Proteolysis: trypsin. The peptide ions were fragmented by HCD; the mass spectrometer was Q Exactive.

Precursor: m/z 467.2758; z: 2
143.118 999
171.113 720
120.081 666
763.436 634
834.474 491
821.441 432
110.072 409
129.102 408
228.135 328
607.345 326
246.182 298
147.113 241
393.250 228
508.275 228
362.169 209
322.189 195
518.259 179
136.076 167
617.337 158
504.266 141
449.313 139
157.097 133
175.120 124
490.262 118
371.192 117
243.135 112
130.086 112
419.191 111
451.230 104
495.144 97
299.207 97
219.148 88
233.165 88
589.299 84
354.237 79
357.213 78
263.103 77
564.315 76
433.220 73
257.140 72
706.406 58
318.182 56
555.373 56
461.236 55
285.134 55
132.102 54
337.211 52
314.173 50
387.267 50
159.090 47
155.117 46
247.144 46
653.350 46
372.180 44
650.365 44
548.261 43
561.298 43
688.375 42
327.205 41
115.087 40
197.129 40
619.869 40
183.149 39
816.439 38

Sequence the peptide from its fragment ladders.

The precursor at m/z 467.2758 with charge 2+ has a neutral mass of 932.537 Da.

y fragments, read from the C-terminus, starting with one water and one proton (19.018):
y1 147.113: +128.095 = K
y2 246.182: +99.069 = V
y3 393.250: +147.068 = F
y4 508.275: +115.025 = D
y5 607.345: +99.070 = V
y? 763.436: +156.091 = a gap consistent with R, or G + V
y? 834.474: +71.038 = A
The last y ion falls 99.07 short of MH+, which corresponds to V

b series | from N-terminus | start H+ (1.007):
b2 171.113: +170.106 = a gap consistent with A + V, or G + L/I
b3 228.135: +57.022 = G
b4 327.205: +99.070 = V

The peptide comes out as VAGVVDFVK, calculated mass 932.533 Da.

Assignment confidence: secure, 99%
Annotation:
Imm-F: 120.081
y(1)-H2O: 129.102
y(1)-NH3: 130.086
a(2): 143.118
y(1): 147.113
GV internal: 157.097
b(2): 171.113
FV-CO internal: 219.148
b(3): 228.135
y(2): 246.182
FV internal: 247.144
DF internal: 263.103
a(4): 299.207
VVD internal: 314.173
b(4): 327.205
VDF internal: 362.169
GVVD internal: 371.192
y(3): 393.250
y(4)-H2O: 490.262
y(4): 508.275
y(5): 607.345
y(7): 763.436
y(8): 834.474